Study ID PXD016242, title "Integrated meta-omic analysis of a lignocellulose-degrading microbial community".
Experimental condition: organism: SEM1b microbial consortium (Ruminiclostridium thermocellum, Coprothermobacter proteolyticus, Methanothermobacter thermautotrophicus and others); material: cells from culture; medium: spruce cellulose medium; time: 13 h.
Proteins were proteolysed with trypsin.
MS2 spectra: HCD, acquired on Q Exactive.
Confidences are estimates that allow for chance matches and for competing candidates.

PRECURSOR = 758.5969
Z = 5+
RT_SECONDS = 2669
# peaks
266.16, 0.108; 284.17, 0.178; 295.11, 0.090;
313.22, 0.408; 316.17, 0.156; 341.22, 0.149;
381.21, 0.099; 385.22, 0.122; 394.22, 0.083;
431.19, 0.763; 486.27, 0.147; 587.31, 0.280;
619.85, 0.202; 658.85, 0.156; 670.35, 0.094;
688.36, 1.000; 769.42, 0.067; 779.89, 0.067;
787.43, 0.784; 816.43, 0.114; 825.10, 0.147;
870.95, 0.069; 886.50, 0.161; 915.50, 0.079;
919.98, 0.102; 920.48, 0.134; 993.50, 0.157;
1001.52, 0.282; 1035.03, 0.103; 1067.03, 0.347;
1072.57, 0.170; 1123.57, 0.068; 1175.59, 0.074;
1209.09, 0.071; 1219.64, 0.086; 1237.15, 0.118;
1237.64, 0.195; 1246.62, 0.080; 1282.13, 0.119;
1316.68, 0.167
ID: VGAIFM(+15.99)VDM(+15.99)AHIAGLVAAGVHPSPVPFADVVTTTTHK
Certainty: 90%
Molecular formula: C171H270N44O49S2 | Monoisotopic mass: 3787.9430 Da | Explained intensity: 77% | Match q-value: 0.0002 | Species: Coprothermobacter proteolyticus | Stretches of unproven order: V1-I4, F5-L15, V16-V25, P26-F27, H36-K37
Peak assignments: 284.17 is y2 +HK; 385.22 is y3 +T; 486.27 is y4 +T; 587.31 is y5 +T; 688.36 is y6 +T; 787.43 is y7 +V; 394.22 is y7^2+; 886.50 is y8 +V; 1001.52 is y9 +D; 1072.57 is y10 +A; 1316.68 is y12 +PF; 658.85 is y12^2+; 341.22 is b4; 779.89 is b15^2+; 1237.15 is b25^2+; 825.10 is b25^3+; 266.16 is y2-H2O; 670.35 is y6-H2O; 769.42 is y7-H2O; 313.22 is a4; 295.11 is internal FM(+15.99); 316.17 is internal PFA; 381.21 is internal PSPV; 431.19 is internal PFAD; 1237.64 is b25^2+ 13C